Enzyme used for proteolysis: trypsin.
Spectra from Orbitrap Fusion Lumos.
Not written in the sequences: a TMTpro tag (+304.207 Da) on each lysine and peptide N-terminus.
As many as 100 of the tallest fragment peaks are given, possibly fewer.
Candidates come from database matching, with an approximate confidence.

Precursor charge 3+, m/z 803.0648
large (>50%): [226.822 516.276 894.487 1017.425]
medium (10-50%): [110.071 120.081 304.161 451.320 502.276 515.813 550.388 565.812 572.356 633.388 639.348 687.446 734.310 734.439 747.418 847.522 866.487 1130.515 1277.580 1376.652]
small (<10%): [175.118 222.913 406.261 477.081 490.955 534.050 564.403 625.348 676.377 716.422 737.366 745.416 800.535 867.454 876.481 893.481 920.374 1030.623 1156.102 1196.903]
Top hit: LEEAFHVFIPADEWDER (very high, 99%)
PTMs: only the fixed ones | Chemical formula: C105[13C]7H160N24[15N]2O33 | Theoretical neutral mass: 2406.1817 Da | Matched intensity: 60% | Bond coverage: 11 of 16 | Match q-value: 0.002 | Measured neutral mass: 2406.173 Da
Labelled peaks:
175.118  y1 +R
304.161  y2 +E
734.310  y5 +EWD
920.374  y7 +AD
1017.425  y8 +P
1130.515  y9 +I
1277.580  y10 +F
1376.652  y11 +V
676.377  b3 +LEE
747.418  b4 +A
894.487  b5 +F
516.276  b6++ +H
565.812  b7++ +V
639.348  b8++ +F
876.481  b5-H2O
110.071  imm(H)
120.081  imm(F)